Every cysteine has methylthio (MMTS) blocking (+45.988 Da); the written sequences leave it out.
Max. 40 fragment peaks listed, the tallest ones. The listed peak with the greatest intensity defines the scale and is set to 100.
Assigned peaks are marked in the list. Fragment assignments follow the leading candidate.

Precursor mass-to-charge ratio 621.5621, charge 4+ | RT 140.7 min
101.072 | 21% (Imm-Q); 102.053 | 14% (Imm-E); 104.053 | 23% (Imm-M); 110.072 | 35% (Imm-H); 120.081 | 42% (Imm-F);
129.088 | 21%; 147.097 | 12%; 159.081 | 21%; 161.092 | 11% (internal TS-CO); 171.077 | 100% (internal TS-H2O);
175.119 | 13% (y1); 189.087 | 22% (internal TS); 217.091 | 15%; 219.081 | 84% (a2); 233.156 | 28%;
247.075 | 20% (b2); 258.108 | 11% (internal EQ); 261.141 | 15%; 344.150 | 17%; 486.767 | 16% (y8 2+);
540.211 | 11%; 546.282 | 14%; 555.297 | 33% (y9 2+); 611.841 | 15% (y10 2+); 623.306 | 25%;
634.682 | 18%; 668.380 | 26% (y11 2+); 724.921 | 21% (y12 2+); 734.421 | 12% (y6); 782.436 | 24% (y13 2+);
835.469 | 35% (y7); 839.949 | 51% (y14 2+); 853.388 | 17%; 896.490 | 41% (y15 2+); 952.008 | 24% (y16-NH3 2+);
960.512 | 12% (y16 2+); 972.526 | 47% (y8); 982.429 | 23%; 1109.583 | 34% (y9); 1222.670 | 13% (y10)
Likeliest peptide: DMTSEQLDDILLHHTEIVFAR - 99%
Mods: none
Chemical formula: C108H171N29O36S
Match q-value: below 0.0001
Precursor neutral mass: 2482.219 Da

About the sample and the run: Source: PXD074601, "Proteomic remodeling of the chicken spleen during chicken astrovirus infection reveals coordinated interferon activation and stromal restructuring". The material is from Gallus gallus. Conditions of this sample: strain: specific-pathogen-free White Leghorn; material: spleen; time: 4 days post-infection. Peptides were produced with trypsin as the protease. Measured on Q Exactive.